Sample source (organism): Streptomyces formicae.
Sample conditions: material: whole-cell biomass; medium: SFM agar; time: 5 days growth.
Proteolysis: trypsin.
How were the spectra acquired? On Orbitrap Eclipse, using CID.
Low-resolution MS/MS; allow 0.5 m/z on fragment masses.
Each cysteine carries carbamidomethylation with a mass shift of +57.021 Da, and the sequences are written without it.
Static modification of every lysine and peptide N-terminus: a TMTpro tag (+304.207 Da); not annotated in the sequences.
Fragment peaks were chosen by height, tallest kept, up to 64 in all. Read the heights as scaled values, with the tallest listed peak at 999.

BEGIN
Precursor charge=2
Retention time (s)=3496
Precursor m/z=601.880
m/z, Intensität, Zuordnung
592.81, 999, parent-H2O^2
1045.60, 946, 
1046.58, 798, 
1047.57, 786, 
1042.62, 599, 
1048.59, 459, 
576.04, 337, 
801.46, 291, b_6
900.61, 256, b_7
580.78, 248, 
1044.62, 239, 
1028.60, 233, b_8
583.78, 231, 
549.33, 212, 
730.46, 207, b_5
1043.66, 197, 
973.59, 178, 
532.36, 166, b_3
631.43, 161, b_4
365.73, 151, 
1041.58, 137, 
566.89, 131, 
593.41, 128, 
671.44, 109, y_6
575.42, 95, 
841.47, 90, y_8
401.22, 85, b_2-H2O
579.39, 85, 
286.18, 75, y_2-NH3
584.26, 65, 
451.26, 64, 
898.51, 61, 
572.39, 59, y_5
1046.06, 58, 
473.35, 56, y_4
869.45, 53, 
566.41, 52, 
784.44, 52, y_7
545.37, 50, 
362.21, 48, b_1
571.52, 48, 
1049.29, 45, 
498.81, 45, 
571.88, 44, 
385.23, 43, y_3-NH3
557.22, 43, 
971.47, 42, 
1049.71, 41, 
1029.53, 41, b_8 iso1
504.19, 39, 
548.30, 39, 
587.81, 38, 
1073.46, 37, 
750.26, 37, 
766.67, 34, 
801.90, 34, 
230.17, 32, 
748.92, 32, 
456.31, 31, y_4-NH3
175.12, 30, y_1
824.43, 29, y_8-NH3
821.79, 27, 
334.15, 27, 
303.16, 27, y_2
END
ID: GGIVVAVQR (0.99)
Chemical formula: C47[13C]7H96N14[15N]2O14 | Matched intensity: 30% | Bonds covered: 8 of 8 | Order taken from the database: none